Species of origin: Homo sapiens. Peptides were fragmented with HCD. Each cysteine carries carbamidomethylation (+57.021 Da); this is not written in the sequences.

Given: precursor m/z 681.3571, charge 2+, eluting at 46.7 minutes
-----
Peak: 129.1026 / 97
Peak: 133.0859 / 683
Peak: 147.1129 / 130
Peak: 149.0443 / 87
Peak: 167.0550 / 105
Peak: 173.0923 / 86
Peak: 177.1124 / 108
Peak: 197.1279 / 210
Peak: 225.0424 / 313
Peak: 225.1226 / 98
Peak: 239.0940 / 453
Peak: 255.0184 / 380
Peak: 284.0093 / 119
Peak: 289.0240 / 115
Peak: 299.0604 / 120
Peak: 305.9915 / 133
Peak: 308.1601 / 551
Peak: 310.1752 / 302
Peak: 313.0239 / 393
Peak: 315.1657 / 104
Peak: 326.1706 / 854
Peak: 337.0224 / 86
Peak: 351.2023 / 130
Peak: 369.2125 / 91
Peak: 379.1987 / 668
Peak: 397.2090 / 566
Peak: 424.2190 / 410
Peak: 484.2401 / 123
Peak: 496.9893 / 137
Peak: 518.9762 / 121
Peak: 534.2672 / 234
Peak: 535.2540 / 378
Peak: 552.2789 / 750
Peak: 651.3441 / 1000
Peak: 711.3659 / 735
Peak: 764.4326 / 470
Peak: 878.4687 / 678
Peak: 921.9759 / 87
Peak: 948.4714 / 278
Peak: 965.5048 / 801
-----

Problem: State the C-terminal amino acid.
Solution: Lysine, written K.

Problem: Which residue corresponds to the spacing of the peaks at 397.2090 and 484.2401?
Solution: That is a gap of 87.0311, so it matches serine (S) (residue mass 87.0320).

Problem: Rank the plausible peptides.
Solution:
1. [-17.0265]-QITASNLVQNYK - 99%

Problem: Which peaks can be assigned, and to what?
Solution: y(1)-H2O (129.1026); y(1) (147.1129); int TA (173.0923); a(2) (197.1279); b(2) (225.1226); b(3)-H2O (308.1601); y(2) (310.1752); int SNL (315.1657); b(3) (326.1706); a(4) (369.2125); b(4)-H2O (379.1987); b(4) (397.2090); y(3) (424.2190); b(5) (484.2401); y(4)-H2O (534.2672); y(4)-NH3 (535.2540); y(4) (552.2789); y(5) (651.3441); b(7) (711.3659); y(6) (764.4326); y(7) (878.4687); y(8)-NH3 (948.4714); y(8) (965.5048)